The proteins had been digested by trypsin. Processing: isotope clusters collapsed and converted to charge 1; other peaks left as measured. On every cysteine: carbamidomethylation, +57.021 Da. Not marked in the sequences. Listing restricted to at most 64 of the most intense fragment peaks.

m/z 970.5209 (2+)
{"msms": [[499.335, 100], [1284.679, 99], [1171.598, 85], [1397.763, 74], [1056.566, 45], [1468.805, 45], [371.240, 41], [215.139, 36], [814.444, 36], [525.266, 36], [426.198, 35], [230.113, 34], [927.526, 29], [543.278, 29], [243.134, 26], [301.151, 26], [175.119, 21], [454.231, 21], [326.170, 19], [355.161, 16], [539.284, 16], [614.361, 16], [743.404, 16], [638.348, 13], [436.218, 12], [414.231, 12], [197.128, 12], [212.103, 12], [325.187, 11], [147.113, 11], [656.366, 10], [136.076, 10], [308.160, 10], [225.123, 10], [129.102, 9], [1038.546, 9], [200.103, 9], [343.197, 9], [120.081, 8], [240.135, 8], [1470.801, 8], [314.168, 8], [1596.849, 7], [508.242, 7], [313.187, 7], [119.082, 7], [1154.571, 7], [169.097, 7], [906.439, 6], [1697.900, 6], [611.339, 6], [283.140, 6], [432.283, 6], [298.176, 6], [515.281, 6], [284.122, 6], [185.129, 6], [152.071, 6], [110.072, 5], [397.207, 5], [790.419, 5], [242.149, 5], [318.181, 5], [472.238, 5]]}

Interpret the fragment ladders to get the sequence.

The precursor sits at m/z 970.5209 with charge 2+, so the neutral mass is 1939.027 Da.

Here is the y series, read from the C-terminus and starting from water plus a proton (19.018):
y1 175.119: +156.101 = R
y3 371.240: +196.121 = a gap that could be P + V
y4 499.335: +128.095 = K
y5 614.361: +115.026 = D
y6 743.404: +129.043 = E
y7 814.444: +71.040 = A
y8 927.526: +113.082 = L/I
y9 1056.566: +129.040 = E
y10 1171.598: +115.032 = D
y11 1284.679: +113.081 = L/I
y12 1397.763: +113.084 = L/I
y13 1468.805: +71.042 = A
y14 1596.849: +128.044 = Q
y15 1697.900: +101.051 = T
Delta (MH+ - last y): 242.13 = a gap that could be E + L/I, or K + N

Reading from the N-terminal end, the b series starts at a proton (1.007):
b2 243.134: +242.127 = a gap that could be E + L/I, or K + N
b4 472.238: +229.104 = a gap that could be Q + T
b5 543.278: +71.040 = A
b6 656.366: +113.088 = L/I

Reading, N- to C-terminus: {242.127}TQALLDELAEDK{196.121}R (unresolved stretches are given as masses). Any L could be I.

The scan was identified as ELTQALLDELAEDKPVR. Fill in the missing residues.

- EL: calculated 242.127, observed 242.127
- PV: calculated 196.121, observed 196.121
Total: 1939.026 Da calculated, 1939.027 Da from the precursor.

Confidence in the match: 99%
Fragment annotation: 175.119 is y1, 185.129 is int AL, 197.128 is int PV, 200.103 is int QA, 212.103 is int TQ-H2O, 215.139 is a2, 225.123 is b2-H2O, 230.113 is int TQ, 243.134 is b2, 283.140 is int TQA-H2O, 301.151 is int TQA, 313.187 is int QAL, 325.187 is int LTQ-H2O, 326.170 is b3-H2O, 343.197 is int LTQ, 371.240 is y3, 414.231 is int LTQA, 454.231 is b4-H2O, 472.238 is b4, 499.335 is y4, 515.281 is a5, 525.266 is b5-H2O, 543.278 is b5, 614.361 is y5, 638.348 is b6-H2O, 656.366 is b6, 743.404 is y6, 790.419 is y14-NH3++, 814.444 is y7, 927.526 is y8, 1038.546 is y9-H2O, 1056.566 is y9, 1154.571 is y10-NH3, 1171.598 is y10, 1284.679 is y11, 1397.763 is y12, 1468.805 is y13, 1596.849 is y14, 1697.900 is y15